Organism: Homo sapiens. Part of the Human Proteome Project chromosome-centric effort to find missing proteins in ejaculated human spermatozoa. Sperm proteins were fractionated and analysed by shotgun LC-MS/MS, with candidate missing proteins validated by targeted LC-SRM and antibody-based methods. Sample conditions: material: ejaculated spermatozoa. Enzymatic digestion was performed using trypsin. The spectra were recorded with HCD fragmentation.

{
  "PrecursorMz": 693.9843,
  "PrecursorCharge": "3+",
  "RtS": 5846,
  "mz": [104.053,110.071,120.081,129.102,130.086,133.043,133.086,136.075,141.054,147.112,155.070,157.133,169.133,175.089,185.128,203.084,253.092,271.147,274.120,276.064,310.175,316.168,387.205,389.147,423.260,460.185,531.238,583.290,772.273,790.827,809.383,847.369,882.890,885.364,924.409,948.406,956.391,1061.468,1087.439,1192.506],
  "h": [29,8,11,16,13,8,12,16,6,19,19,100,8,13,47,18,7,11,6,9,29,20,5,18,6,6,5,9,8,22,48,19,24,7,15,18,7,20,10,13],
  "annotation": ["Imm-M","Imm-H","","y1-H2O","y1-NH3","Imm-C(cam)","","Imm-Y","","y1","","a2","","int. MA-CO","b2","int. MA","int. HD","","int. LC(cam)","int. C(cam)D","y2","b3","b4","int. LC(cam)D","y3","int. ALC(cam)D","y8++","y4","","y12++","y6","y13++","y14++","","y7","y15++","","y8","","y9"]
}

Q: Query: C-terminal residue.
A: Lysine, K.

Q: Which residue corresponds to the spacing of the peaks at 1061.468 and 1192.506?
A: Peak-to-peak difference 131.038; matches methionine (M), residue mass 131.040.

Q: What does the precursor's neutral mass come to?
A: In daltons, 2078.931, from (m/z − 1.00728) × 3.

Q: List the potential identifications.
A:
* ALMALC(cam)DLMHDPEC(cam)IYK (99%)

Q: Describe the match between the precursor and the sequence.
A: Theoretical m/z 693.9839; mass error +0.6 ppm.